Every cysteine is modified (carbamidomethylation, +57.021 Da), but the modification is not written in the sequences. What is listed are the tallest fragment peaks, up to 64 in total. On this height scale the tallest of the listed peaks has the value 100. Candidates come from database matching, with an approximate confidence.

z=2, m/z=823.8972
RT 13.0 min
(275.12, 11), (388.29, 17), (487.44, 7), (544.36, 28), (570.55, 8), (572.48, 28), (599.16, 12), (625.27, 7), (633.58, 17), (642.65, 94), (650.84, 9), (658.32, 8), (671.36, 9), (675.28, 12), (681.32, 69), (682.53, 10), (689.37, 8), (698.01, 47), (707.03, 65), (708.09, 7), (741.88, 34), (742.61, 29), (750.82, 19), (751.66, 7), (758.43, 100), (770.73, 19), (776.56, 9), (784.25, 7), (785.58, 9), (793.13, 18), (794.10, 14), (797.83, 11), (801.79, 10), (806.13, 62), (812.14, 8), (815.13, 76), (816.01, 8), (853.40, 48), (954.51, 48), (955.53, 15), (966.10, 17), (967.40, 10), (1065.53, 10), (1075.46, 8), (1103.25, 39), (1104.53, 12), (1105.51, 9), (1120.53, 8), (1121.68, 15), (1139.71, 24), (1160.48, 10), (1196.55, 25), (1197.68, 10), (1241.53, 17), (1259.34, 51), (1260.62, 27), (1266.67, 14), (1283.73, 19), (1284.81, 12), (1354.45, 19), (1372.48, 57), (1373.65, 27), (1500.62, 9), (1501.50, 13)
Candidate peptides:
1. YAESGGQTGDHGVIQK - confident
PTMs: none; Error: +6.2 ppm; Bonds covered: 13 of 15; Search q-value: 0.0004; From protein: Alanine--tRNA ligase (alaS, A0ABY6HCI4); Location: 500-515; Cleavage: one end was not made by the enzyme
Interpreted peaks: {"642.65": "y13^2", "815.13": "parent-H2O^2", "681.32": "y6", "707.03": "y14^2", "1372.48": "b14", "1259.34": "b13", "853.40": "y8", "954.51": "y9", "698.01": "y14-H2O^2", "1103.25": "b11", "742.61": "y15^2", "544.36": "y5", "1373.65": "b14 13C", "1196.55": "y12", "1139.71": "y11", "1283.73": "y13", "750.82": "b15^2", "1354.45": "b14-H2O", "1241.53": "b13-H2O", "966.10": "b10", "388.29": "y3", "955.53": "y9 13C", "599.16": "y12^2", "1284.81": "y13 13C", "675.28": "b7-H2O", "275.12": "y2", "1197.68": "y12 13C", "1160.48": "b12", "1065.53": "y10-NH3", "1500.62": "b15", "570.55": "y11^2", "1075.46": "a11", "487.44": "y4"}

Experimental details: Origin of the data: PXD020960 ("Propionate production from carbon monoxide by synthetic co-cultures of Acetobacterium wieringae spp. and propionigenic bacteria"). The study covers Acetobacterium wieringae and Anaerotignum neopropionicum DSM 3847. Conditions of this sample: strain: Acetobacterium wieringae strain JM + Anaerotignum neopropionicum DSM 3847; material: cell pellet; treatment: carbon monoxide with 20 mM acetate; medium: basal medium with 1 mM formate, 0.1 g/L yeast extract, 20 mM acetate, CO/N2/CO2 (50:30:20) headspace; time: day 15; extract: SDS lysate, in-gel trypsin digest; fraction: gel slice 1. The digestion used trypsin. Acquisition: CID on LTQ Orbitrap. MS2 resolution: low (0.5 m/z tolerance).